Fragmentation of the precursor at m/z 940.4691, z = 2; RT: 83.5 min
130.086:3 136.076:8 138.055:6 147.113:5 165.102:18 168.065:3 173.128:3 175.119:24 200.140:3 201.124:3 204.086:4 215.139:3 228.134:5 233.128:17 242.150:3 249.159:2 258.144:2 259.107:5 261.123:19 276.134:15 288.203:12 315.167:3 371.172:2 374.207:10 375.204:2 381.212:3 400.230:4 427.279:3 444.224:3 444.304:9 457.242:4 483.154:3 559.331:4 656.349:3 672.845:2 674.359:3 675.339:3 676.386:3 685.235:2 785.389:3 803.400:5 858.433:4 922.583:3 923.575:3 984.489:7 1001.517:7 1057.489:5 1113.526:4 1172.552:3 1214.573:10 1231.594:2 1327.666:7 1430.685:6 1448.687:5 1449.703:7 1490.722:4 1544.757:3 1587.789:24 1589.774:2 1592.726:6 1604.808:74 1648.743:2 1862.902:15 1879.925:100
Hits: {"FQPYLTEAQENDLRR": "near certain, 98%"}
Calculated mass: 1878.9224 Da
Precursor mass error: +0.6 ppm
Bonds covered: 7 of 14
Protein's organism: Schistosoma mansoni
Precursor neutral mass: 1878.924 Da
Residues whose order the peaks leave open: F1-Q2, P3-Y4, T6-E7, A8-N11, L13-R14
Peak assignments:
130.086 3 ?
136.076 8 imm. Y
138.055 6 ?
147.113 5 ?
165.102 18 ?
168.065 3 ?
173.128 3 ?
175.119 24 y1
200.140 3 ?
201.124 3 ?
204.086 4 ?
215.139 3 internal LT
228.134 5 ?
233.128 17 internal PY-CO
242.150 3 ?
249.159 2 ?
258.144 2 ?
259.107 5 b2-NH3
261.123 19 internal PY
276.134 15 b2
288.203 12 ?
315.167 3 ?
371.172 2 ?
374.207 10 internal PYL
375.204 2 ?
381.212 3 ?
400.230 4 ?
427.279 3 y3-NH3
444.224 3 ?
444.304 9 y3
457.242 4 ?
483.154 3 ?
559.331 4 y4
656.349 3 y5-NH3
672.845 2 y11^2
674.359 3 ?
675.339 3 ?
676.386 3 ?
685.235 2 ?
785.389 3 y6-NH3
803.400 5 ?
858.433 4 ?
922.583 3 ?
923.575 3 ?
984.489 7 y8-NH3
1001.517 7 y8
1057.489 5 ?
1113.526 4 y9-NH3
1172.552 3 ?
1214.573 10 y10-NH3
1231.594 2 y10
1327.666 7 y11-NH3
1430.685 6 ?
1448.687 5 ?
1449.703 7 ?
1490.722 4 y12-NH3
1544.757 3 ?
1587.789 24 ?
1589.774 2 ?
1592.726 6 ?
1604.808 74 y13
1648.743 2 ?
1862.902 15 ?
1879.925 100 precursor

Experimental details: The sample was taken from Schistosoma mansoni. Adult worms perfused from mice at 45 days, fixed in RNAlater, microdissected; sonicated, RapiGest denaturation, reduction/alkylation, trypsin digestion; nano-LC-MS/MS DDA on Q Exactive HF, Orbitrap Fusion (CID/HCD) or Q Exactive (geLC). Conditions of this sample: material: male head; time: adult, 45 days after mouse infection; sex: male. Proteins were subjected to digestion with trypsin.